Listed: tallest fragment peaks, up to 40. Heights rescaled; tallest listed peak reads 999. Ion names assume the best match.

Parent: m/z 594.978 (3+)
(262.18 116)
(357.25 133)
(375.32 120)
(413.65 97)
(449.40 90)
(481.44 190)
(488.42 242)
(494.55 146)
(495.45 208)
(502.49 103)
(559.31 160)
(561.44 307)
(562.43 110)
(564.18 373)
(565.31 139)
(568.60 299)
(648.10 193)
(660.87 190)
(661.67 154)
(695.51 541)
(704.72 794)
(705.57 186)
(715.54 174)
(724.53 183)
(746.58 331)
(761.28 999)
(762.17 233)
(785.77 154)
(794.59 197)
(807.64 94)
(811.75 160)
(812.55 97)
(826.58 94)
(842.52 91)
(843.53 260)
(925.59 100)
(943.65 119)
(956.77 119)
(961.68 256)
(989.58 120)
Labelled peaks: 488.42 = y5 | 715.54 = y7 +QV | 761.28 = y15²⁺ | 262.18 = b2 +C[Carbamidomethyl]T | 826.58 = b8 | 413.65 = b8²⁺ | 375.32 = y4 or b3 | 704.72 = y14²⁺ or b13²⁺
Likeliest peptide: C[Carbamidomethyl]TLSGGHLIQ[Deamidated]QVINGGK [weak, 40%]; alternatively anything else [weak, 60%]
Measured neutral mass: 1781.912 Da

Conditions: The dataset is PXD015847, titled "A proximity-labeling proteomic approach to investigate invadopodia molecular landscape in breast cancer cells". Species sampled: Homo sapiens. Conditions of this sample: strain: MDA-MB-231; material: cells; extract: avidin pulldown of biotinylated proteins. Protein cleavage by trypsin. Measurements were performed with LTQ Orbitrap Velos as the instrument. Fragment masses are of low resolution, good to about 0.5 m/z.